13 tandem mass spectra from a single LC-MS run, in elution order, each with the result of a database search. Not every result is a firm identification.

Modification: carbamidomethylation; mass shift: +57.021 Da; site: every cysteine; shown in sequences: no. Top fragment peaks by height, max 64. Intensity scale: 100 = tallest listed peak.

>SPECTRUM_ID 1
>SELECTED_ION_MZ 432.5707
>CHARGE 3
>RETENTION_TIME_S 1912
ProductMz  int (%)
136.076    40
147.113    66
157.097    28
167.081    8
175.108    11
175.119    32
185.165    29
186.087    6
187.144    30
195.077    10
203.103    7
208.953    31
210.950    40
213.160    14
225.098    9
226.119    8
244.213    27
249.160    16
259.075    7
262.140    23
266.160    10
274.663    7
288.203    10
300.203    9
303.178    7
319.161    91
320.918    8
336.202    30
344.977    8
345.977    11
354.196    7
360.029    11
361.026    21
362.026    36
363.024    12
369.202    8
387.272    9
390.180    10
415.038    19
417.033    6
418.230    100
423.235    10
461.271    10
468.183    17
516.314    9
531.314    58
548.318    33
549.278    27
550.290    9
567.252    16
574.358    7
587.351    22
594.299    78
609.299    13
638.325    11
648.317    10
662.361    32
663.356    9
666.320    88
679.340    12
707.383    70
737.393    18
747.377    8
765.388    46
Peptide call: VVHSGEGVIVGDK
Est. probability: 0.99
Molecular formula: C56H94N16O19
Fragment annotation: y_1 at 147.11, y_2 at 262.14, y_5 2+ at 266.16, y_3 at 319.16, b_3 at 336.20, y_4 at 418.23, b_4 at 423.24, y_5 at 531.31, y_11 2+ at 549.28, b_6 at 609.30, a_7 at 638.33, b_7 at 666.32, a_8 at 737.39, b_8-H2O at 747.38, b_8 at 765.39

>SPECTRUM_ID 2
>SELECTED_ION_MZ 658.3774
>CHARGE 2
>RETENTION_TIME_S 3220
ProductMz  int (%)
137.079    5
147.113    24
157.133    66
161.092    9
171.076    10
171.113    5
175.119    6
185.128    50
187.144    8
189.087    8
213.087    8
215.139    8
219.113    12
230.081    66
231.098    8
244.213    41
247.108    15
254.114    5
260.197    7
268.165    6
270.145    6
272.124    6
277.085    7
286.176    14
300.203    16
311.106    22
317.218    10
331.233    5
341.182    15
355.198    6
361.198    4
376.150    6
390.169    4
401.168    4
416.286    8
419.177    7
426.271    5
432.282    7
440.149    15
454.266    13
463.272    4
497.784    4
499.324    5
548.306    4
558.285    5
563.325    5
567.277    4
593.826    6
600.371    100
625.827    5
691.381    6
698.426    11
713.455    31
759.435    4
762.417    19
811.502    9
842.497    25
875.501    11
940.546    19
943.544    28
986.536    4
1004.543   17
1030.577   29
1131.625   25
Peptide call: ALTSTEIPATAIK
Est. probability: 0.99
Molecular formula: C58H102N14O20
Fragment annotation: y_1 at 147.11, a_2 at 157.13, int TS-CO at 161.09, int TS-H2O at 171.08, b_2 at 185.13, int LT-CO at 187.14, int TS at 189.09, int TE-H2O at 213.09, int LT at 215.14, int TE at 231.10, y_2 at 260.20, b_3-H2O at 268.17, int PAT at 270.15, b_3 at 286.18, y_3 at 331.23, int PATA at 341.18, b_4-H2O at 355.20, int TSTE at 419.18, y_4 at 432.28, int PATAI at 454.27, y_9-H2O 2+ at 463.27, y_6 at 600.37, y_7 at 713.46, y_8 at 842.50, y_9 at 943.54, y_10 at 1030.58, y_11 at 1131.63
Probably mixed in: YM[+15.9949]ELAQM[+15.9949]VGLK/2 at m/z 657.82, with b_2 at 311.11, y_3 at 317.22, y_4 at 416.29, b_3 at 440.15, y_5 at 563.33, y_6 at 691.38, y_7 at 762.42, y_8 at 875.50, y_9 at 1004.54

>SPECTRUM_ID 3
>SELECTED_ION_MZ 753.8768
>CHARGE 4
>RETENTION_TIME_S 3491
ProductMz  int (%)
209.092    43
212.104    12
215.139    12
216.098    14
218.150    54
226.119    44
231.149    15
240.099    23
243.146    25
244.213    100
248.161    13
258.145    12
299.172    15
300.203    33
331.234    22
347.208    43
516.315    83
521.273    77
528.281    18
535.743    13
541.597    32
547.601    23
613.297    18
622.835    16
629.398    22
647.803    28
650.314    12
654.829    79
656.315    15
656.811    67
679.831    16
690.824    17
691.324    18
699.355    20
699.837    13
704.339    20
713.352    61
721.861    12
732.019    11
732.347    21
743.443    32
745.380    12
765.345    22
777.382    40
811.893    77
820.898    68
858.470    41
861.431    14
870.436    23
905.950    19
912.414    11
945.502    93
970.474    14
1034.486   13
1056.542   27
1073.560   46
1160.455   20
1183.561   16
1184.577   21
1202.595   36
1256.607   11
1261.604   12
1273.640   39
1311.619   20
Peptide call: NKPPRPEM[+15.9949]QMSIQSVAEQSDNIGQIAK
Est. probability: 0.55
Competing matches: NKPPRPEMQM[+15.9949]SIQSVAEQSDNIGQIAK - 0.40
Fragment annotation for the leading candidate: int QS at 216.10, y_2 at 218.15, b_2-NH3 at 226.12, b_2 at 243.15, int SVA at 258.15, int IGQ at 299.17, y_3 at 331.23, y_5 at 516.32, y_10-H2O 2+ at 528.28, b_14 3+ at 547.60, b_10 2+ at 613.30, y_6 at 629.40, b_11-H2O 2+ at 647.80, b_11 2+ at 656.81, b_12 2+ at 713.35, y_14-NH3 2+ at 721.86, y_7 at 743.44, b_13 2+ at 777.38, b_14-H2O 2+ at 811.89, b_14 2+ at 820.90, y_8 at 858.47, b_15-H2O 2+ at 861.43, b_15 2+ at 870.44, b_16 2+ at 905.95, y_9 at 945.50, b_17 2+ at 970.47, y_10-NH3 at 1056.54, y_10 at 1073.56, y_11 at 1202.60, y_12-NH3 at 1256.61, y_12 at 1273.64

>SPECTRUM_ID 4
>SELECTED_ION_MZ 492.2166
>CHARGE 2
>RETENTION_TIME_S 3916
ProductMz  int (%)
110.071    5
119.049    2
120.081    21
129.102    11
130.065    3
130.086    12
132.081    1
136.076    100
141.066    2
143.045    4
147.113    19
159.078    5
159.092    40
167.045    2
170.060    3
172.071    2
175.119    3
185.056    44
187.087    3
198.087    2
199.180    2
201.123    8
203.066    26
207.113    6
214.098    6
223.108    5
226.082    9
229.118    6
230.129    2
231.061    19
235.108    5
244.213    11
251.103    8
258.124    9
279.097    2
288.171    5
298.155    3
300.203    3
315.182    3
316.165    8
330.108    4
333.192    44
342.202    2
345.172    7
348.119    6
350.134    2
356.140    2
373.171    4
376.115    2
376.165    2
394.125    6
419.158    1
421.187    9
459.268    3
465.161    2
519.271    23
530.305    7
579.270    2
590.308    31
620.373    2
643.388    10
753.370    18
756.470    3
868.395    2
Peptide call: DDYAWWK
Est. probability: 0.99
Molecular formula: C48H58N10O13
Fragment annotation: y_1-H2O at 129.10, y_1-NH3 at 130.09, imm(Y) at 136.08, y_1 at 147.11, imm(W) at 159.09, a_2 at 203.07, int YA-CO at 207.11, int AW-CO at 230.13, b_2 at 231.06, int YA at 235.11, int DY-CO at 251.10, int AW at 258.12, int DY at 279.10, y_2-H2O at 315.18, y_2-NH3 at 316.17, y_2 at 333.19, int DYA at 350.13, b_3-H2O at 376.12, b_3 at 394.13, int YAW at 421.19, b_4 at 465.16, y_3 at 519.27, y_4 at 590.31, y_5 at 753.37, y_6 at 868.40

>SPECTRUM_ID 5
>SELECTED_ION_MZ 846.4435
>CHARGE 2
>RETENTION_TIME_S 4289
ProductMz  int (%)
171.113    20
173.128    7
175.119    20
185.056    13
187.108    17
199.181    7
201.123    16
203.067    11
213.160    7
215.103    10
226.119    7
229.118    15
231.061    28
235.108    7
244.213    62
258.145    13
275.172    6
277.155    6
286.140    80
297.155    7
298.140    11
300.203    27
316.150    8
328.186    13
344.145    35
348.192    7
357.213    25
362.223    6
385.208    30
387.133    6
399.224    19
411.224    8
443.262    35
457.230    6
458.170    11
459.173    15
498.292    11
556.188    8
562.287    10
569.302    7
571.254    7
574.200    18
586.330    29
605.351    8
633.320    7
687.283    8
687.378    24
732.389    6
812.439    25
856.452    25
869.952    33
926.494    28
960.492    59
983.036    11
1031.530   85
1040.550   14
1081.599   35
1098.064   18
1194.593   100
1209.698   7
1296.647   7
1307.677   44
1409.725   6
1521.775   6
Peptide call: AVDVLYALCTPQSVR
Est. probability: 0.99
Molecular formula: C74H122N20O23S
Fragment annotation: b_2 at 171.11, y_1 at 175.12, int SV at 187.11, int VL at 213.16, int VD at 215.10, int PQ at 226.12, int YA at 235.11, a_3 at 258.15, int LY at 277.16, b_3 at 286.14, int DVL at 328.19, int LYA at 348.19, a_4 at 357.21, b_4 at 385.21, b_5 at 498.29, y_5-NH3 at 569.30, y_5 at 586.33, y_6 at 687.38, b_7 at 732.39, y_8 at 960.49, y_9 at 1031.53, y_10 at 1194.59, y_11 at 1307.68, y_13 at 1521.78

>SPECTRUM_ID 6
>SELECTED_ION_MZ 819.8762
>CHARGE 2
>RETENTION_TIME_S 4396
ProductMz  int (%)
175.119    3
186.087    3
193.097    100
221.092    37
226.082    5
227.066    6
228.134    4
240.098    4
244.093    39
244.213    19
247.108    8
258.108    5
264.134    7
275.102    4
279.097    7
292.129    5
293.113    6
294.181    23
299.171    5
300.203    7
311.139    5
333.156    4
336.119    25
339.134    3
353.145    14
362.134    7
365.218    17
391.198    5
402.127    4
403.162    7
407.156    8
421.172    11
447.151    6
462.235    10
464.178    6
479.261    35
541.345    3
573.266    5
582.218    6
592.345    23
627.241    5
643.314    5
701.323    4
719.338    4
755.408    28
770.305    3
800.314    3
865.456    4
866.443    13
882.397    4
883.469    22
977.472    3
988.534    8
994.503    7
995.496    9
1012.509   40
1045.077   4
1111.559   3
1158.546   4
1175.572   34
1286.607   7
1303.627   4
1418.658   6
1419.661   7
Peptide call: GYDQYEQYLNAFK
Est. probability: 0.99
Molecular formula: C76H103N17O24
Fragment annotation: int NA at 186.09, a_2 at 193.10, b_2 at 221.09, int LN at 228.13, int EQ-H2O at 240.10, int DQ at 244.09, int EQ at 258.11, int QY-CO at 264.13, int YE-H2O at 275.10, int YD at 279.10, int QY at 292.13, int YE at 293.11, y_2 at 294.18, int LNA at 299.17, int NAF at 333.16, b_3 at 336.12, y_3 at 365.22, int YLN at 391.20, int QYE-H2O at 403.16, int YDQ at 407.16, int QYE at 421.17, b_4-NH3 at 447.15, y_4-NH3 at 462.24, b_4 at 464.18, y_4 at 479.26, y_5 at 592.35, b_5 at 627.24, y_10-H2O 2+ at 643.31, y_11-NH3 2+ at 701.32, y_6 at 755.41, y_7-NH3 at 866.44, y_7 at 883.47, y_8-H2O at 994.50, y_8 at 1012.51, y_9-NH3 at 1158.55, y_9 at 1175.57, y_10-NH3 at 1286.61, y_10 at 1303.63, y_11 at 1418.66, y_11 M+1 at 1419.66

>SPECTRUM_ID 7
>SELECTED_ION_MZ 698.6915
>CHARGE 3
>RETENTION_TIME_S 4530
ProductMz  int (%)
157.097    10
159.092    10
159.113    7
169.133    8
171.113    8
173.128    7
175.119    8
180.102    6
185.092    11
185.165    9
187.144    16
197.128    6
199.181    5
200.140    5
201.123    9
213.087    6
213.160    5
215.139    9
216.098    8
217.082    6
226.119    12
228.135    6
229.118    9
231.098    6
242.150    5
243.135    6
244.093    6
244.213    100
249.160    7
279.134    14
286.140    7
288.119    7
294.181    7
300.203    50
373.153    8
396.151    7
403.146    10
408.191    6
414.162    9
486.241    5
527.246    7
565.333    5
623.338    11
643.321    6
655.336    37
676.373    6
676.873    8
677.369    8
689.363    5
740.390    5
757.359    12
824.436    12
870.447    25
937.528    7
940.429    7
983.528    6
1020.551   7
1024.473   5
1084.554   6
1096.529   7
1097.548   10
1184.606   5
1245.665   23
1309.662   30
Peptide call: VGIDTEGLPQM[+15.9949]IFECIKK
Est. probability: 0.90
Molecular formula: C92H152N22O29S2
Fragment annotation: b_2 at 157.10, y_10-CH4SO 2+ at 623.34, y_10 2+ at 655.34, y_5 at 677.37, y_12 2+ at 740.39, y_6 at 824.44, y_7 at 937.53, y_8-CH4SO at 1020.55, y_8 at 1084.55, y_10-CH4SO at 1245.67, y_10 at 1309.66

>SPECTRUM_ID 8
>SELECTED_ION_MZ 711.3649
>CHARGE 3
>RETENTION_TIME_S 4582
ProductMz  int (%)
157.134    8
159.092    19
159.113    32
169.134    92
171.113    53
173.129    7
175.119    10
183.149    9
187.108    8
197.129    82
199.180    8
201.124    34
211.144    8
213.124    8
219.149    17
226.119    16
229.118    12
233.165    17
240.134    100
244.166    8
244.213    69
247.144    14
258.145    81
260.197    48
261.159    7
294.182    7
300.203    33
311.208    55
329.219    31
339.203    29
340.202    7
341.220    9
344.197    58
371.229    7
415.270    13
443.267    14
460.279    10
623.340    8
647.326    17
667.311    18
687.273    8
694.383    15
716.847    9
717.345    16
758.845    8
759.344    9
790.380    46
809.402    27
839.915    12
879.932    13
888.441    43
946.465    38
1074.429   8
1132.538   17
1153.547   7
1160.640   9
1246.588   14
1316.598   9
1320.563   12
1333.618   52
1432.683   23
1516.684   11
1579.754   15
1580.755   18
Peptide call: LGSVPVFVSNWHDAYAELK
Est. probability: 0.99
Molecular formula: C100H146N24O28
Fragment annotation: imm(W) at 159.09, int SV-CO at 159.11, int VP-CO at 169.13, b_2 at 171.11, int SV at 187.11, int VP at 197.13, int VF-CO at 219.15, b_3-H2O at 240.13, int VF at 247.14, b_3 at 258.15, y_2 at 260.20, b_4-H2O at 339.20, int PVF at 344.20, y_3-H2O at 371.23, int VPVF at 443.27, y_4 at 460.28, y_5 at 623.34, y_11 2+ at 667.31, y_6 at 694.38, y_12 2+ at 716.85, y_13 2+ at 790.38, y_7 at 809.40, y_14 2+ at 839.92, y_15-NH3 2+ at 879.93, y_15 2+ at 888.44, y_8 at 946.47, y_9 at 1132.54, y_10 at 1246.59, y_11-NH3 at 1316.60, y_11 at 1333.62, y_12 at 1432.68, y_13 at 1579.75, y_13 M+1 at 1580.76

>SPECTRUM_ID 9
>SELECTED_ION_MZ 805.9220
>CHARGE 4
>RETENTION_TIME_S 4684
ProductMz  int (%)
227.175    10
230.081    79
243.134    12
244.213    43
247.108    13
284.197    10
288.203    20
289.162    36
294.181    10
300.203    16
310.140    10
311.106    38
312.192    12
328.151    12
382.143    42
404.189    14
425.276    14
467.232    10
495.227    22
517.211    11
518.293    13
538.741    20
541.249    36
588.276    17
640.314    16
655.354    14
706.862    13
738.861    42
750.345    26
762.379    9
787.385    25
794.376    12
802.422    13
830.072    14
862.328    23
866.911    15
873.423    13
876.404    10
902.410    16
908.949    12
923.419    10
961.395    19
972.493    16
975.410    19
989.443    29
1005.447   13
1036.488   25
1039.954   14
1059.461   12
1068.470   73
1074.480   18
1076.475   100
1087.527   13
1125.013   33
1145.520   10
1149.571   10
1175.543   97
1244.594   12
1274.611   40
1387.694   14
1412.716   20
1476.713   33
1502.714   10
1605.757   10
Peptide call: YM[+15.9949]ALIQDVKPTILIEPTEISM[+15.9949]FHTEIR
Est. probability: 0.90
Molecular formula: C145H234N34O44S2
Fragment annotation: b_2-CH4SO at 247.11, y_2 at 288.20, int PTI-H2O at 294.18, int EPT-H2O at 310.14, b_2 at 311.11, int PTI at 312.19, int EPT at 328.15, b_3 at 382.14, int PTIL at 425.28, a_4 at 467.23, b_4 at 495.23, y_4 at 518.29, y_5 at 655.35, y_12-CH4SO 2+ at 706.86, y_12 2+ at 738.86, y_13-H2O 2+ at 794.38, y_6 at 802.42, y_8-CH4SO at 972.49, y_8 at 1036.49, y_9 at 1149.57, y_12-CH4SO at 1412.72, y_12 at 1476.71, y_13 at 1605.76

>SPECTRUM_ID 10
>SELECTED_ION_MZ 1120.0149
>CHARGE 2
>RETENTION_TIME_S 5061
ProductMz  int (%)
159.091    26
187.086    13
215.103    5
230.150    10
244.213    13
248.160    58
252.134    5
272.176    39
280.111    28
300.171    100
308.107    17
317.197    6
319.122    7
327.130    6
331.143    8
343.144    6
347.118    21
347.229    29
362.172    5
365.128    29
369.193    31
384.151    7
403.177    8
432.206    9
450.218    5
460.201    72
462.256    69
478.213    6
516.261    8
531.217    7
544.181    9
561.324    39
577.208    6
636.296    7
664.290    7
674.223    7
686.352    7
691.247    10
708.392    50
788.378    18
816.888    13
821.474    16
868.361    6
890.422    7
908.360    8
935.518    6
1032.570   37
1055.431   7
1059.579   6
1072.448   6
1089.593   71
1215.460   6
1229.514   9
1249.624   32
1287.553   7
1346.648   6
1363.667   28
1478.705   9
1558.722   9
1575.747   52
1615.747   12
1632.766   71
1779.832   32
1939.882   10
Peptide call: IWCFGPDNCGPNLFVDVTK
Est. probability: 0.99
Molecular formula: C101H147N25O29S2
Fragment annotation: imm(W) at 159.09, int VD at 215.10, y_2-H2O at 230.15, y_2 at 248.16, a_2 at 272.18, int CF-CO at 280.11, b_2 at 300.17, int CF at 308.11, int WC-CO at 319.12, int PDN at 327.13, int WC at 347.12, y_3 at 347.23, int FVD at 362.17, int CFG at 365.13, int GPDN at 384.15, a_3 at 432.21, b_3 at 460.20, y_4 at 462.26, int PDNCG at 544.18, y_5 at 561.32, a_5 at 636.30, b_5 at 664.29, int PNLFVD at 686.35, y_6 at 708.39, y_14 2+ at 788.38, y_15 2+ at 816.89, y_7 at 821.47, y_16 2+ at 890.42, y_8 at 935.52, y_9 at 1032.57, y_10 at 1089.59, y_11 at 1249.62, y_12-NH3 at 1346.65, y_12 at 1363.67, y_13 at 1478.71, y_14-NH3 at 1558.72, y_14 at 1575.75, y_15-NH3 at 1615.75, y_15 at 1632.77, y_16 at 1779.83, y_17 at 1939.88

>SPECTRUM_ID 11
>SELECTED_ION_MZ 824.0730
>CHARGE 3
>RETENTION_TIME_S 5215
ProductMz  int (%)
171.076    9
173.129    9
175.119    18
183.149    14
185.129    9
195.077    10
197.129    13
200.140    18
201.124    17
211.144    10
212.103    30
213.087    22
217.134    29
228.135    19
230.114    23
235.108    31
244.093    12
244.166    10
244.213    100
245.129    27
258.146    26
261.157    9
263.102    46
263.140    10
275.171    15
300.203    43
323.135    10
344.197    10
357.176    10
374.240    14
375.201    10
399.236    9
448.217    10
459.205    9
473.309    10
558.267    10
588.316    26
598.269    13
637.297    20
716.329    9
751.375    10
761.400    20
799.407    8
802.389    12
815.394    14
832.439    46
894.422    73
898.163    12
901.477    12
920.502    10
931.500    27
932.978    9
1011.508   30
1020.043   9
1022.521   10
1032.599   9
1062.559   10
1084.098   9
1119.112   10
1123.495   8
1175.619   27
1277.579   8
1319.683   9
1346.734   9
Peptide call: DFINFLNEASGSPFVACQVVQK
Est. probability: 0.90
Molecular formula: C111H168N28O34S
Fragment annotation: a_2 at 235.11, y_2-NH3 at 258.15, b_2 at 263.10, y_2 at 275.17, int PFV at 344.20, int LNE at 357.18, y_3 at 374.24, int FIN at 375.20, int VACQ at 459.21, y_4 at 473.31, y_10 2+ at 588.32, b_5 at 637.30, y_6 at 761.40, y_7-NH3 at 815.39, y_7 at 832.44, y_8 at 931.50, y_10 at 1175.62, b_12-H2O at 1277.58, y_12 at 1319.68

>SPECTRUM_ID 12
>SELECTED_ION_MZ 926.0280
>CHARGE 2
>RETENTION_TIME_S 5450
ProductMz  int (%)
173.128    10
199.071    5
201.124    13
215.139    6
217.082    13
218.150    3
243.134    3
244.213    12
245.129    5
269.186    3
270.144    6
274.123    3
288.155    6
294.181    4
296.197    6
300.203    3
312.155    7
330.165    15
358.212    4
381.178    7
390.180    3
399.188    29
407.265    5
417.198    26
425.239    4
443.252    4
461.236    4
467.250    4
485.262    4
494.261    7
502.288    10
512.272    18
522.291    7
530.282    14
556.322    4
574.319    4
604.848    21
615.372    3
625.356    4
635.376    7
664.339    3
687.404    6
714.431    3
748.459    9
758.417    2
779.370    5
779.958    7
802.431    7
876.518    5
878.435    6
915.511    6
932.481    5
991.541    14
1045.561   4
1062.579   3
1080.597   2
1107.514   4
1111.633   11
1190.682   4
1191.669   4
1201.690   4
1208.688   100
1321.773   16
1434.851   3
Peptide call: SLSEILPPVIDLLQDAK
Est. probability: 0.99
Molecular formula: C84H143N19O27
Fragment annotation: a_2 at 173.13, int SE-H2O at 199.07, b_2 at 201.12, int EI-CO at 215.14, int SE at 217.08, y_2 at 218.15, int EI at 243.13, b_3-H2O at 270.14, b_3 at 288.16, int PPV at 294.18, int LSE-H2O at 312.16, int LSE at 330.17, b_4-H2O at 399.19, int LPPV at 407.27, b_4 at 417.20, int PVID at 425.24, int LSEI at 443.25, y_4 at 461.24, a_5 at 502.29, b_5-H2O at 512.27, int PPVID at 522.29, b_5 at 530.28, y_10 2+ at 556.32, y_5 at 574.32, y_11 2+ at 604.85, b_6-H2O at 625.36, int PPVIDL at 635.38, y_6 at 687.40, y_7 at 802.43, y_8 at 915.51, y_10 at 1111.63, y_11-H2O at 1190.68, y_11-NH3 at 1191.67, y_11 at 1208.69, y_12 at 1321.77, y_13 at 1434.85

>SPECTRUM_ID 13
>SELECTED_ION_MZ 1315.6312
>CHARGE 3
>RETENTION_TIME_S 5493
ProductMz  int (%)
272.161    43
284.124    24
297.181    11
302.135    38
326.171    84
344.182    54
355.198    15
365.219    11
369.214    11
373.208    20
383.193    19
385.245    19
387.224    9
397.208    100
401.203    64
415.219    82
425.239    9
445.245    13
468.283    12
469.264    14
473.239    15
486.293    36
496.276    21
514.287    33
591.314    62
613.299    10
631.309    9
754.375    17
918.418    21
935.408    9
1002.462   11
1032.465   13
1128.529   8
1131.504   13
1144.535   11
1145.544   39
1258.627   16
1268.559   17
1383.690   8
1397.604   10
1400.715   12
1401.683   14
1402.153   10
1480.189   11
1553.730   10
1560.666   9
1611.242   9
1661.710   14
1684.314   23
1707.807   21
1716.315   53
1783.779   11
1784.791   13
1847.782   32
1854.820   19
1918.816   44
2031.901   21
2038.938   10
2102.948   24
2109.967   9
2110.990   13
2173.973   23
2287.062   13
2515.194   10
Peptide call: IETAVPIDFGTTADNLLAAIAGETYEHETM[+15.9949]YPEFAK
Est. probability: 0.99
Molecular formula: C177H266N40O60S
Fragment annotation: int TAV at 272.16, int ETA-H2O at 284.12, int ETA at 302.14, b_3-H2O at 326.17, b_3 at 344.18, y_3 at 365.22, int TAVP at 369.21, a_4 at 387.22, b_4-H2O at 397.21, int ETAV at 401.20, b_4 at 415.22, int VPID at 425.24, int PIDF at 473.24, a_5 at 486.29, b_5-H2O at 496.28, b_5 at 514.29, y_5 at 591.31, int PIDFGT at 631.31, y_6 at 754.38, y_8 at 1002.46, y_9 at 1131.50, y_10 at 1268.56, y_11 at 1397.60, y_27 2+ at 1480.19, y_28 2+ at 1553.73, y_12 at 1560.67, y_29 2+ at 1611.24, y_13 at 1661.71, y_31-CH4SO 2+ at 1684.31, y_31 2+ at 1716.32, y_15-CH4SO at 1783.78, y_15-CH4SO M+1 at 1784.79, y_15 at 1847.78, y_16-CH4SO at 1854.82, y_16 at 1918.82, y_17 at 2031.90, y_18-CH4SO at 2038.94, y_18 at 2102.95, y_19-CH4SO at 2109.97, y_19 at 2173.97, y_20 at 2287.06

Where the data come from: Taxonomy: Entamoeba histolytica HM-1:IMSS. Sample details: strain: HM-1:IMSS; material: trophozoites; genotype: empty vector (pEhEx-HA mock); treatment: DSP crosslinking; medium: BIS medium; extract: anti-HA co-immunoprecipitation eluate. The proteins had been digested by trypsin. The experiment used Orbitrap Fusion Lumos as its mass spectrometer.